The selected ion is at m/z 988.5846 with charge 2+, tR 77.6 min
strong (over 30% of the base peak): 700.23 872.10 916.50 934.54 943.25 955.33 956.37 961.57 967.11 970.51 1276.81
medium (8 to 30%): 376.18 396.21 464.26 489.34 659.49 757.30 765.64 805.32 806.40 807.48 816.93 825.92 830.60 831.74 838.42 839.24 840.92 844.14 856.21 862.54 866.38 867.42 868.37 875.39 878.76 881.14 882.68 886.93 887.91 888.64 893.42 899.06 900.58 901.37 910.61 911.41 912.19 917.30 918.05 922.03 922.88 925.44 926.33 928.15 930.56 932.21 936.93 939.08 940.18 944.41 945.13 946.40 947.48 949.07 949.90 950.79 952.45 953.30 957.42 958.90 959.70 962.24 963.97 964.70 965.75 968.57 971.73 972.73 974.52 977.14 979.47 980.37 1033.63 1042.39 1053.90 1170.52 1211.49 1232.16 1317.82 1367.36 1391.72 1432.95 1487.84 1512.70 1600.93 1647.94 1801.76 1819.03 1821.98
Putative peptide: [TMT6plex]-VAGQDGSVVQFK[Acetyl]IK[TMT6plex]
Match confidence: 99%
Other possibilities: n/a
Mass error: +1.9 ppm
Matched intensity: 27%
Cleavages seen: 10 of 13
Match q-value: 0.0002
Measured neutral mass: 1975.155 Da
Residues whose order the peaks leave open: A2-Q4, S7-V8
Peak labels: 376.18 [y1], 489.34 [y2], 659.49 [y3], 700.23 [b5], 757.30 [b6], 806.40 [y4], 807.48 [y4 iso1], 916.50 [y5-H2O], 925.44 [b8-H2O], 934.54 [y5], 943.25 [b8], 944.41 [b8 iso1], 979.47 [p-H2O²⁺], 1033.63 [y6], 1042.39 [b9], 1170.52 [b10], 1276.81 [y9], 1317.82 [b11], 1391.72 [y10], 1487.84 [b12], 1600.93 [b13], 1647.94 [y13]

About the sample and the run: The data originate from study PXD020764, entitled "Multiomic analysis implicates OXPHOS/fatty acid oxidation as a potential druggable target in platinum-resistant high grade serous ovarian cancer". The biological source of the sample is Homo sapiens. Sample conditions: material: cells; health: high grade serous ovarian cancer; extract: acetyl-lysine peptide enrichment (acetylome); multiplexed conditions: cell line pairs (platinum-sensitive and resistant), carboplatin 8 h, 24 h or vehicle, plus bridge channel. Proteins were digested with trypsin. Acquired on Orbitrap Fusion with CID. Expect fragment mass errors of up to 0.5 m/z.